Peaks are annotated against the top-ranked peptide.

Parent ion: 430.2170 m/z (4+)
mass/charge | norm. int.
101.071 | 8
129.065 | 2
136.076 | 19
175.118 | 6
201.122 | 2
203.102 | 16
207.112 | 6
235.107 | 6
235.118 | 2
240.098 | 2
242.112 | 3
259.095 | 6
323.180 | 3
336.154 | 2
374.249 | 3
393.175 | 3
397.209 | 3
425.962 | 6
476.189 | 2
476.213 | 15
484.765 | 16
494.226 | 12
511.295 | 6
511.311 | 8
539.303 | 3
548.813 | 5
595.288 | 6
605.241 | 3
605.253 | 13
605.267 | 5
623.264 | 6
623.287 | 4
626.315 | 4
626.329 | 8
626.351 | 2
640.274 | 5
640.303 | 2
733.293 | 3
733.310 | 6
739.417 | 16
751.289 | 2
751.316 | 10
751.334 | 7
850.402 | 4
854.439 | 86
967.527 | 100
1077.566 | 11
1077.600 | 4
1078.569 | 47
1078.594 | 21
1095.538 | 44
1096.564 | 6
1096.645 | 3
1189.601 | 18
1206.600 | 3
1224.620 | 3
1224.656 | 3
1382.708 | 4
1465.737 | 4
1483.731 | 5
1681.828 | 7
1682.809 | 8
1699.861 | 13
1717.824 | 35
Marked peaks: 967.527: y8, 854.439: y7, 1078.569: y9-NH3, 136.076: immonium Y, 739.417: y6, 476.213: b5-H2O, 605.253: b6-H2O, 494.226: b5, 1077.566: y9-H2O, 751.316: b7, 101.071: immonium Q, 511.311: y4, 626.329: y5, 733.310: b7-H2O, 175.118: y1, 425.962: prec-NH3(4+), 207.112: a2, 235.107: b2, 623.264: b6, 1483.731: y13, 1465.737: y13-H2O, 1382.708: y12, 1206.600: y10-H2O, 393.175: b4, 323.180: y8(3+), 374.249: y3, 1224.620: y10, 336.154: b3
Candidate: YATGTEQLDLDHAKR
Confidence: high
Modifications: none | Elemental formula: C73H116N22O26 | Bond coverage: 12 of 14 | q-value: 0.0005 | Observed mass: 1716.839 Da

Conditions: Sample organism: Gossypium hirsutum. Sample conditions: material: cottonseed meal protein isolate; treatment: gossypol removal (phosphoric acid in ethanol). The peptides come from proteins digested with trypsin. Measurements were performed with TripleTOF 6600 as the instrument.